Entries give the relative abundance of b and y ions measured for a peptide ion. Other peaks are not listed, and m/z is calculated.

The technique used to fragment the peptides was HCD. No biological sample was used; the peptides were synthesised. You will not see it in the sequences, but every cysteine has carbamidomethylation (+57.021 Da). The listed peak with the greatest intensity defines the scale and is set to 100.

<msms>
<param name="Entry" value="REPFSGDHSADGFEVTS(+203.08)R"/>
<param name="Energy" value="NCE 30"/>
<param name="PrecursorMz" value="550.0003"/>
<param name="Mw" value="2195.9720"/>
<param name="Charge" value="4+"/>
<moz>463.709 507.225 600.257 628.768 789.353 766.824 702.302 566.278 542.744 175.119 286.151 926.411 530.272 794.389 465.230 674.326 816.358 617.304 383.204</moz>
<i>100 96 94 94 86 56 38 32 31 14 13 11 10 9 7 7 7 3 2</i>
<ann>"b8++" "b9++" "b11++" "b12++" "b7" "b14++" "b13++" "y3" "b10++" "y1" "b2" "b8" "b4" "y5" "y2" "b6" "b15++" "b5" "b3"</ann>
</msms>

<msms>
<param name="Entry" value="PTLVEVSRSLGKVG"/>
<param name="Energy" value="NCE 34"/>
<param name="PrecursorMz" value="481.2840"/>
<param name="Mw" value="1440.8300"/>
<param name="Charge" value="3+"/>
<moz>199.108 1031.584 565.830 622.372 175.108 672.896 1130.653 516.296 902.542 803.473 312.192 451.775 411.260 303.203 360.224 485.272 540.303 634.372 716.441 402.240 441.756 570.325 560.340 639.371</moz>
<i>100 77 68 61 59 45 43 38 36 34 33 18 13 11 10 9 8 8 6 5 5 5 4 2</i>
<ann>"b2" "y10" "y11++" "y12++" "y2" "y13++" "y11" "y10++" "y9" "y8" "b3" "y9++" "b4" "y3" "y4" "b9++" "b5" "b12++" "y7" "y8++" "b8++" "b11++" "y6" "b6"</ann>
</msms>

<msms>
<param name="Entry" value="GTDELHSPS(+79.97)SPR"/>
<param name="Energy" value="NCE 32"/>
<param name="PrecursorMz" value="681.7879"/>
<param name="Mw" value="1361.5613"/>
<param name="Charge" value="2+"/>
<moz>272.172 740.321 653.289 623.255 403.146 175.119 847.346 710.287 274.103 424.177</moz>
<i>100 37 33 21 18 13 13 11 7 7</i>
<ann>"y2" "b7" "b6" "y5" "b4" "y1" "y7" "y6" "b3" "y7++"</ann>
</msms>

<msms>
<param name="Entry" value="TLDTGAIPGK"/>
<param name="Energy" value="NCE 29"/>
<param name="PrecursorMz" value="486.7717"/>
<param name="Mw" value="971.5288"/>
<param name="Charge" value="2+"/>
<moz>301.187 758.404 215.139 643.377 542.330 330.166 204.134 414.271 147.113 559.272 431.214 871.488 485.308</moz>
<i>100 55 26 14 9 8 6 5 4 4 2 2 1</i>
<ann>"y3" "y8" "b2" "y7" "y6" "b3" "y2" "y4" "y1" "b6" "b4" "y9" "y5"</ann>
</msms>

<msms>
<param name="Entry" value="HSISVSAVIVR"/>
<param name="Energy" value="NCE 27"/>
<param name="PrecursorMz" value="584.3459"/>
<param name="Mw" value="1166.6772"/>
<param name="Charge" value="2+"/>
<moz>943.594 225.098 1030.625 830.509 644.409 338.182 743.477 175.119</moz>
<i>100 92 92 83 33 25 17 8</i>
<ann>"y9" "b2" "y10" "y8" "y6" "b3" "y7" "y1"</ann>
</msms>

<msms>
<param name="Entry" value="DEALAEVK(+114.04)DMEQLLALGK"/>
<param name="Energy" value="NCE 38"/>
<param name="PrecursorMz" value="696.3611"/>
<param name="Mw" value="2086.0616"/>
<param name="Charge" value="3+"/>
<moz>245.077 316.114 204.134 388.255 317.218 501.340 1117.592 614.424 147.113 429.198 742.482 871.525 1002.565 680.369 1359.730 500.235 629.278 729.903</moz>
<i>100 56 33 29 23 15 12 9 6 6 6 6 5 4 4 2 2 2</i>
<ann>"b2" "b3" "y2" "y4" "y3" "y5" "y10" "y6" "y1" "b4" "y7" "y8" "y9" "y11++" "y11" "b5" "b6" "y12++"</ann>
</msms>

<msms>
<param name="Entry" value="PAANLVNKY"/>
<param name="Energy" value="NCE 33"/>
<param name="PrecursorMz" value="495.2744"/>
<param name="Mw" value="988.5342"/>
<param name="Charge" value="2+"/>
<moz>169.097 467.261 354.177 424.219 892.489 821.452 310.176 240.134 566.330 523.287 182.081 750.414 636.372 680.373 808.468</moz>
<i>100 89 63 52 50 49 48 46 24 22 21 16 14 12 3</i>
<ann>"b2" "b5" "b4" "y3" "y8" "y7" "y2" "b3" "b6" "y4" "y1" "y6" "y5" "b7" "b8"</ann>
</msms>

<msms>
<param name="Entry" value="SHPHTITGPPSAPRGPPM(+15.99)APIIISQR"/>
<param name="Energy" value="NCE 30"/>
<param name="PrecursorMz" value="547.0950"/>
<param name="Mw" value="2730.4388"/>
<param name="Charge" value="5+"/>
<moz>616.378 498.592 503.294 826.515 390.210 612.305 413.761 729.462 530.943 225.098 464.735 747.384 831.411 416.209 953.473 917.954 635.984 897.552 556.778 175.119 592.296 774.389 560.258 673.342 337.174 387.698 459.210 303.178 308.692 513.262 563.294 634.352 902.499 449.279 774.938 252.150 280.632 1058.542</moz>
<i>100 74 65 49 36 29 28 25 24 23 23 18 18 17 15 10 9 9 8 7 7 6 5 5 4 4 4 3 3 3 3 3 3 2 2 1 1 1</i>
<ann>"y5" "b15+++" "y4" "y7" "y3" "b18+++" "y7++" "y6" "b16+++" "b2" "b9++" "b15++" "b8" "b8++" "b19++" "b18++" "b19+++" "y8" "b11++" "y1" "b12++" "b7" "b5" "b6" "b6++" "b7++" "b4" "y2" "y5++" "b10++" "b17+++" "y18+++" "y17++" "y8++" "y14++" "y4++" "b5++" "b21++"</ann>
</msms>

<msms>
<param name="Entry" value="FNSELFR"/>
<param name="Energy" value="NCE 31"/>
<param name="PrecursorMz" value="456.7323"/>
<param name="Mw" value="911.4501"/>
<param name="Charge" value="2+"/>
<moz>651.346 765.389 435.271 175.119 262.119 322.187 564.314</moz>
<i>100 45 40 31 22 19 18</i>
<ann>"y5" "y6" "y3" "y1" "b2" "y2" "y4"</ann>
</msms>